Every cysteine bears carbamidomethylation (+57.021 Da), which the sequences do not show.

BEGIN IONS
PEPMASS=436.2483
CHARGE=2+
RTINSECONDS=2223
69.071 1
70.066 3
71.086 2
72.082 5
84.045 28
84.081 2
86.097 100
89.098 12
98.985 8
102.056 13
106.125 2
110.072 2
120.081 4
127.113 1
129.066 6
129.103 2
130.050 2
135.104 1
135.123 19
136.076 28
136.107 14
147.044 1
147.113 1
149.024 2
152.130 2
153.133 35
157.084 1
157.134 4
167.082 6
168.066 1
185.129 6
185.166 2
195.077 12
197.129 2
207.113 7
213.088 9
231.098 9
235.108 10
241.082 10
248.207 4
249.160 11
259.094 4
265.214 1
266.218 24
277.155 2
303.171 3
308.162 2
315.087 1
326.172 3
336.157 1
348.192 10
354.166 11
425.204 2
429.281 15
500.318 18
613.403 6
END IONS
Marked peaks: 153.13 is y1; 266.22 is y2; 429.28 is y3; 500.32 is y4; 613.40 is y5; 259.09 is b2; 135.12 is y1-H2O; 136.11 is y1-NH3; 248.21 is y2-H2O; 241.08 is b2-H2O; 354.17 is b3-H2O; 425.20 is b4-H2O; 102.06 is a1; 231.10 is a2; 157.13 is internal-LA-CO; 185.13 is internal-LA; 207.11 is internal-AY-CO; 235.11 is internal-AY; 249.16 is internal-YL-CO; 277.16 is internal-YL; 348.19 is internal-LAY; 84.05 is immonium E-H2O; 86.10 is immonium L/I; 136.08 is immonium Y
Peptide candidates:
1. EELAYLK[Label:13C(6)], probability 99%
Modifications: a heavy SILAC label on K7
Monoisotopic mass: 870.4794 Da
Precursor error: +3.0 ppm
Intensity explained: 78%
Order not fixed by the main ion series: none

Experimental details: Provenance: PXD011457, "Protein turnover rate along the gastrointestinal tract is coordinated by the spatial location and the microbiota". Species sampled: Mus musculus. Proteins were digested with trypsin. How were the ions fragmented? By HCD.